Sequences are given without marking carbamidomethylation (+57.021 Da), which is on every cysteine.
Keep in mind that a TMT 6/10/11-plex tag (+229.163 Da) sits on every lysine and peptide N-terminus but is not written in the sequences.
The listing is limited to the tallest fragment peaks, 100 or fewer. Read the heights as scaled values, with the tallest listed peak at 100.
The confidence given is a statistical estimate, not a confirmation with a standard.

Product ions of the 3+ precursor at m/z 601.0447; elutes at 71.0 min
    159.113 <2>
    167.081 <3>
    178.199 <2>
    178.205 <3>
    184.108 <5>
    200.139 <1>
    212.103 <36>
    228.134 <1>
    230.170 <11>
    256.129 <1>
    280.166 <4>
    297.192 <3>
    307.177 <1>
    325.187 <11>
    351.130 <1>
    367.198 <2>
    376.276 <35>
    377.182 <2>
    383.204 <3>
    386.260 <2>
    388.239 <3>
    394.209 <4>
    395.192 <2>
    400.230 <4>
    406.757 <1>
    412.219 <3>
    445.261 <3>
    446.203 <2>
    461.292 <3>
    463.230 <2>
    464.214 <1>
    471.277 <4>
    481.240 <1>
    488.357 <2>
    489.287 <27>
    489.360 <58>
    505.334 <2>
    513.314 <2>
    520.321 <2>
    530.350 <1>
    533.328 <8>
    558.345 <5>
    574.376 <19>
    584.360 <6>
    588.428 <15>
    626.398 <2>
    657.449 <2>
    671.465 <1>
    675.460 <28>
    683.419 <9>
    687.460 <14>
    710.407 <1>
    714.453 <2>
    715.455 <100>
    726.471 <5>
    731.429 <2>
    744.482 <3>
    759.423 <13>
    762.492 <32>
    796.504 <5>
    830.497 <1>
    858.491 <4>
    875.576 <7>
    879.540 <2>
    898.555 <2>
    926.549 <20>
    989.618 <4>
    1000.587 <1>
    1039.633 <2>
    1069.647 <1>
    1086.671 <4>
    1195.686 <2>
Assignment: GTTLIPNLSSVLK
Probability correct: 99%
Molecular formula: C76[13C]8H147N17[15N]2O23 | Theoretical neutral mass: 1800.1126 Da | Mass error: -0.2 ppm | Intensity explained: 76% | Bond coverage: 10 of 12 | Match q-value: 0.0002 | From protein: Cytochrome P450 2D26 (Cyp2d26, Q8CIM7) | Position in protein: 395-407 | Observed mass: 1800.112 Da | Residues whose order the peaks leave open: G1-T2
Peak identities: 715.455 [b5], 489.360 [y2], 212.103 [internal PN], 376.276 [y1], 762.492 [y5], 675.460 [y4], 489.287 [b3], 926.549 [b7], 588.428 [y3], 687.460 [a5], 230.170 [whole tag], 325.187 [internal IPN], 875.576 [y6], 584.360 [b4-H2O], 184.108 [internal PN-CO], 1086.671 [y8], 989.618 [y7], 471.277 [b3-H2O], 388.239 [b2], 744.482 [y5-H2O], 461.292 [a3], 412.219 [internal PNLS], 898.555 [a7], 1195.686 [b10-H2O], 657.449 [y4-H2O], 1039.633 [b8], 200.139 [internal NL-CO], 228.134 [internal NL], 1069.647 [y8-NH3]

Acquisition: The sample under study is from Mus musculus. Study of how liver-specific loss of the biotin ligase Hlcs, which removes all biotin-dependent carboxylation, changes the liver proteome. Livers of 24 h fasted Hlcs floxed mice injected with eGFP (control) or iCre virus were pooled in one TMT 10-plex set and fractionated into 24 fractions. Sample details: run type: fraction series; material: liver; genotype: Hlcs floxed; time: 24 h fasted; tmt mix: eGFP-injected control and iCre-injected Hlcs liver knockout; fraction: 24. Enzymatic digestion was performed using trypsin. For these measurements the instrument was Orbitrap Fusion Lumos and fragmentation was done by HCD.